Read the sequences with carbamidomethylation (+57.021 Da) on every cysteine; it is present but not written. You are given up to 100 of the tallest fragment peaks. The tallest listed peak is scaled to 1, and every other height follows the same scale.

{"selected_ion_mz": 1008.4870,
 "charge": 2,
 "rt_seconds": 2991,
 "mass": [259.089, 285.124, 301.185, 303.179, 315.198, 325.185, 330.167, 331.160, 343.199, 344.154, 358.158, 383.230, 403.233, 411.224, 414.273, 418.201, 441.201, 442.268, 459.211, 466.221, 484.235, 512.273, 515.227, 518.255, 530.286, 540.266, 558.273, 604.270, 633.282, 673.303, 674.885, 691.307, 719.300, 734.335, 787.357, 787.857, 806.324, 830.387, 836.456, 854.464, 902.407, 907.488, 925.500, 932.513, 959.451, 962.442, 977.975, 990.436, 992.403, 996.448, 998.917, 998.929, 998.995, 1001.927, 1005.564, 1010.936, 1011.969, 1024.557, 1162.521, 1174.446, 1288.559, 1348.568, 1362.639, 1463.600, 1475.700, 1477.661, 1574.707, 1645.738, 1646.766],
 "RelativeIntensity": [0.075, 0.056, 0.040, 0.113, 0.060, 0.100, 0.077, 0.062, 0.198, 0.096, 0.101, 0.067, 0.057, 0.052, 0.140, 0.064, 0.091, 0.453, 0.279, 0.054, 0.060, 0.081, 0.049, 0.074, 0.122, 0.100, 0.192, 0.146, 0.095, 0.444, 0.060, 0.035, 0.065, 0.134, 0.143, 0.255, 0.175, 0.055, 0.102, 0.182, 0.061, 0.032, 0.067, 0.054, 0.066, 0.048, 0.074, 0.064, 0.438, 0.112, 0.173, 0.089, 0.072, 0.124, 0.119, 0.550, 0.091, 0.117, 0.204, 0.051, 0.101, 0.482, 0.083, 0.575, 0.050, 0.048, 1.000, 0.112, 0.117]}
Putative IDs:
1) LVSAAPDTVAVWSDADDQR (prob. 0.99)
Calculated monoisotopic mass: 2014.9596 Da | Matched intensity: 44% | Bond coverage: 13 of 18 | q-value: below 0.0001
Marked peaks:
y14 1574.71
b5 442.27
y12-NH3++ 673.30
y8 992.40
y14++ 787.86
y10 1162.52
b9 854.46
y7 806.32
y5 604.27
a5 414.27
b11 1024.56
y2 303.18
y15 1645.74
b9-H2O 836.46
y12 1362.64
b10 925.50
y6 719.30
y3 418.20
y17++ 902.41
y4-H2O 515.23
y13 1477.66
b10-H2O 907.49

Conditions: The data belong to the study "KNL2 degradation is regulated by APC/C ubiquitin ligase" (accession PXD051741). The sample originates from Arabidopsis thaliana. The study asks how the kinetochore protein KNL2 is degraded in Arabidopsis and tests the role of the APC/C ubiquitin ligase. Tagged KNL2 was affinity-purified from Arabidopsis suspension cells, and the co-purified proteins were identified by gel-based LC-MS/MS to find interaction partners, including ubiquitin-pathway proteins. Conditions of this sample: extract: IgG bead affinity purification, in-gel tryptic digest. Proteins were cut into peptides with trypsin. What were the spectra measured on? maXis.